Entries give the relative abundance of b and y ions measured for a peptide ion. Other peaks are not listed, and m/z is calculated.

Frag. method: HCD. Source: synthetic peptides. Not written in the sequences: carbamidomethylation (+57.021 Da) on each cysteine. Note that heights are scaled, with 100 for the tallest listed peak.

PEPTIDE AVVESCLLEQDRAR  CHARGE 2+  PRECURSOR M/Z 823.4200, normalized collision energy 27
171.113 : 15.0 "b(2)"
175.119 : 22.0 "y(1)"
246.156 : 13.0 "y(2)"
270.181 : 11.0 "b(3)"
399.224 : 8.0 "b(4)"
402.257 : 100.0 "y(3)"
500.780 : 5.0 "y(8)^2"
624.312 : 68.0 "y(10)^2"
645.343 : 19.0 "y(5)"
646.286 : 6.0 "b(6)"
688.833 : 4.0 "y(11)^2"
738.367 : 18.0 "y(12)^2"
759.371 : 16.0 "b(7)"
774.385 : 6.0 "y(6)"
787.901 : 4.0 "y(13)^2"
872.455 : 13.0 "b(8)"
887.469 : 4.0 "y(7)"
1001.497 : 10.0 "b(9)"
1244.583 : 17.0 "b(11)"
1400.684 : 3.0 "b(12)"
1471.721 : 8.0 "b(13)"

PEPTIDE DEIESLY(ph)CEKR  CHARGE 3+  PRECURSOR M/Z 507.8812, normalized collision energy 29
175.119 : 26.0 "y(1)"
245.077 : 80.0 "b(2)"
303.214 : 17.0 "y(2)"
358.161 : 4.0 "b(3)"
418.162 : 26.0 "y(5)^2"
474.704 : 25.0 "y(6)^2"
518.220 : 100.0 "y(7)^2"
574.235 : 44.0 "b(5)"
582.741 : 68.0 "y(8)^2"
592.287 : 22.0 "y(4)"
639.283 : 72.0 "y(9)^2"
835.317 : 37.0 "y(5)"
948.401 : 5.0 "y(6)"
1035.433 : 28.0 "y(7)"

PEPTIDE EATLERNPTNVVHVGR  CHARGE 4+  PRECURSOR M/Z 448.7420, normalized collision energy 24
175.119 : 2.2 "y(1)"
201.087 : 4.3 "b(2)"
232.140 : 3.3 "y(2)"
234.638 : 8.7 "y(4)^2"
284.172 : 7.6 "y(5)^2"
326.854 : 41.3 "y(9)^3"
331.209 : 8.7 "y(3)"
333.706 : 2.2 "y(6)^2"
390.727 : 17.4 "y(7)^2"
416.902 : 26.1 "y(11)^3"
441.251 : 12.0 "y(8)^2"
459.916 : 100.0 "y(12)^3"
468.268 : 25.0 "y(4)"
489.778 : 31.5 "y(9)^2"
497.611 : 52.2 "y(13)^3"
531.294 : 53.3 "y(14)^3"
546.799 : 5.4 "y(10)^2"
554.973 : 8.7 "y(15)^3"
567.336 : 16.3 "y(5)"
613.312 : 1.1 "b(11)^2"
666.405 : 3.3 "y(6)"
689.371 : 3.3 "y(12)^2"
745.913 : 1.1 "y(13)^2"
780.448 : 4.3 "y(7)"

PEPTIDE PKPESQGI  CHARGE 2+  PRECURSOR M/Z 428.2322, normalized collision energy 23
132.102 : 26.0 "y(1)"
189.123 : 54.0 "y(2)"
226.155 : 89.0 "b(2)"
334.174 : 23.0 "b(6)^2"
362.685 : 16.0 "b(7)^2"
404.214 : 10.0 "y(4)"
452.250 : 15.0 "b(4)"
539.282 : 11.0 "b(5)"
630.309 : 100.0 "y(6)"
667.341 : 40.0 "b(6)"
724.362 : 36.0 "b(7)"
758.404 : 13.0 "y(7)"